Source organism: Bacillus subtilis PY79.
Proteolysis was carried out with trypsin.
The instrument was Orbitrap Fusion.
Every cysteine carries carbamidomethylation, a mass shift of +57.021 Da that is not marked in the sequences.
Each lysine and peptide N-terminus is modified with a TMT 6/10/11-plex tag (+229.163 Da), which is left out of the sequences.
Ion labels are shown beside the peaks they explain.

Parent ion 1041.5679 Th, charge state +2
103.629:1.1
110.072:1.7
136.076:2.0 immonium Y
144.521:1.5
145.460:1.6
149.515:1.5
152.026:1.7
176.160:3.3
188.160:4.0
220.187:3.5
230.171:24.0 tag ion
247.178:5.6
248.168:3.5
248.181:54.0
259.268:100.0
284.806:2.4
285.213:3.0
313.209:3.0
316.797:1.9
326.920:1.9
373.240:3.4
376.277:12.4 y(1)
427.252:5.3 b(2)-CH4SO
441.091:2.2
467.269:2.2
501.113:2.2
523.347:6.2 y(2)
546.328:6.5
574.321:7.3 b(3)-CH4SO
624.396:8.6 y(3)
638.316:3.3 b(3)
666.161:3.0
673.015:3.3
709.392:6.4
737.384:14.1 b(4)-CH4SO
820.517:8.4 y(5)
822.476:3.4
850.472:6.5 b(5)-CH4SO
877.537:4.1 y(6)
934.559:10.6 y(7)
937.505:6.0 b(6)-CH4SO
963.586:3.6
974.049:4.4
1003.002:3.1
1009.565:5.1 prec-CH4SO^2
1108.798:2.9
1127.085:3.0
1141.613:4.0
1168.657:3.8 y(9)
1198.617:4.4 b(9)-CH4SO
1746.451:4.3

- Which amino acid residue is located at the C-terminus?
  Residue: lysine (K).

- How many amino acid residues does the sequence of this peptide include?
  14 residues in total.

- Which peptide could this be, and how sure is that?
  1. M[Oxidation]NFYLSFGGPVTFK (confidence 90%)

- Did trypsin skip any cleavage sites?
  There are none.

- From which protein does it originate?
  Uncharacterized metal-dependent hydrolase YabD (yabD, P37545), residues 168 to 181.